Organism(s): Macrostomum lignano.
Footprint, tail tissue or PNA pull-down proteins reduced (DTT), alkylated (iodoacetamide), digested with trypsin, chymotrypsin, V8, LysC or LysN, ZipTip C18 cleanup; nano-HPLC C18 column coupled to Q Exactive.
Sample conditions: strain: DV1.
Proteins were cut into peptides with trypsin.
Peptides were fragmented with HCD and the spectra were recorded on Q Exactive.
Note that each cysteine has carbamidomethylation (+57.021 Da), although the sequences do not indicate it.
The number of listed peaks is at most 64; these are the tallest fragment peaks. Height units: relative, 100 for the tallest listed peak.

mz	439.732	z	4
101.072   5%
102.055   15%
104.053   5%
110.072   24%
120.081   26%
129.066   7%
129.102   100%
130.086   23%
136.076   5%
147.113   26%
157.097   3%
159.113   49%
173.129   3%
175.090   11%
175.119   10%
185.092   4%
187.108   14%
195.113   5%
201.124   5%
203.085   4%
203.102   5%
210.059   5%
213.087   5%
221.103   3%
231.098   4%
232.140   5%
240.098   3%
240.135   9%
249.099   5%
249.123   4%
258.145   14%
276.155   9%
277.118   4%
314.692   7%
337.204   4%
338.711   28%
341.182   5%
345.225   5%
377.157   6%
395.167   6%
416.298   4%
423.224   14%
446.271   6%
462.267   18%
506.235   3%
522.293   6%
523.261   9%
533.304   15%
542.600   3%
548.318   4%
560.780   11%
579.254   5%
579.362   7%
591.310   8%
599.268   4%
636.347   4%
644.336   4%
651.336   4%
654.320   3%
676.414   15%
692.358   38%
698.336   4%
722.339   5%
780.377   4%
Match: LKEQHPDKEEVFEK, 90%
Modified residues: none
Formula: C78H122N20O26
Monoisotopic mass: 1754.8839 Da
Explained intensity: 47%
Bond coverage: 7 of 13
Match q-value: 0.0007
Observed mass: 1754.899 Da
Fragment annotation: 101.072 imm. Q; 102.055 imm. E; 110.072 imm. H; 120.081 imm. F; 129.102 y1-H2O; 130.086 y1-NH3; 147.113 y1; 258.145 y2-H2O; 276.155 y2; 341.182 PDK internal; 377.157 EQH-H2O internal; 395.167 EQH internal; 423.224 y3; 522.293 y4; 523.261 KEQH internal; 560.780 y9++; 599.268 PDKEE internal; 636.347 b5; 651.336 y5; 698.336 PDKEEV internal; 780.377 y6